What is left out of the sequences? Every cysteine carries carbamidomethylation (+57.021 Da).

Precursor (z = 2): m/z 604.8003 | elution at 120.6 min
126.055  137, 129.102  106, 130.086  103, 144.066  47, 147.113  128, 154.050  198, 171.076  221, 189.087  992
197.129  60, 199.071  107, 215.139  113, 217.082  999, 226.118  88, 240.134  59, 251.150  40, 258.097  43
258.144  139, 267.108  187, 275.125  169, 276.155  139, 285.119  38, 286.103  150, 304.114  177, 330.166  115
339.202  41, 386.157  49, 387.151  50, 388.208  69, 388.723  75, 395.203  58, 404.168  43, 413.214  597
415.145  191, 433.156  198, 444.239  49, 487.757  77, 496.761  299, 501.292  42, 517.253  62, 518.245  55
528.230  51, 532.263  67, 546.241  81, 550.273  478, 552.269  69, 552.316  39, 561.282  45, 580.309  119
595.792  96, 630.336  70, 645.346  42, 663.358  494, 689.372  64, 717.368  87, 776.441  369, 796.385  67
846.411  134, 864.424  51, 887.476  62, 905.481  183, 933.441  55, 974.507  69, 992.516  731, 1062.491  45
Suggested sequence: SESEILHHEK (confidence 99%)
Mods: none; Elemental formula: C51H81N15O19; Monoisotopic mass: 1207.5833 Da; Precursor mass error: +2.3 ppm; Explained intensity: 83%; Bonds covered: 9 of 9; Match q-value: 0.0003; Neutral mass: 1207.586 Da; Cleavage: one end was not made by the enzyme; Residues the ladder does not order: none
Assigned peaks: 147.11 y(1) +K | 276.16 y(2) +E | 413.21 y(3) +H | 550.27 y(4) +H | 663.36 y(5) +L | 776.44 y(6) +I | 388.72 y(6)^2 | 905.48 y(7) +E | 992.52 y(8) +S | 496.76 y(8)^2 | 561.28 y(9)^2 +E | 217.08 b(2) +SE | 304.11 b(3) +S | 433.16 b(4) +E | 546.24 b(5) +I | 796.39 b(7) +LH | 933.44 b(8) +H | 1062.49 b(9) +E | 129.10 y(1)-H2O | 130.09 y(1)-NH3 | 258.14 y(2)-H2O | 395.20 y(3)-H2O | 532.26 y(4)-H2O | 645.35 y(5)-H2O | 887.48 y(7)-H2O | 444.24 y(7)-H2O^2 | 974.51 y(8)-H2O | 487.76 y(8)-H2O^2 | 199.07 b(2)-H2O | 286.10 b(3)-H2O | 415.15 b(4)-H2O | 528.23 b(5)-H2O | 189.09 a(2) | 518.25 a(5) | 595.79 precursor-H2O^2 | 251.15 internal LH | 267.11 internal HE | 275.13 internal HH | 330.17 internal SEI | 386.16 internal HHE-H2O | 388.21 internal LHH | 404.17 internal HHE | 501.29 internal ILHH | 517.25 internal LHHE

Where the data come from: The digestion used trypsin. The spectra come from Orbitrap Exploris 480, and fragmentation was by HCD.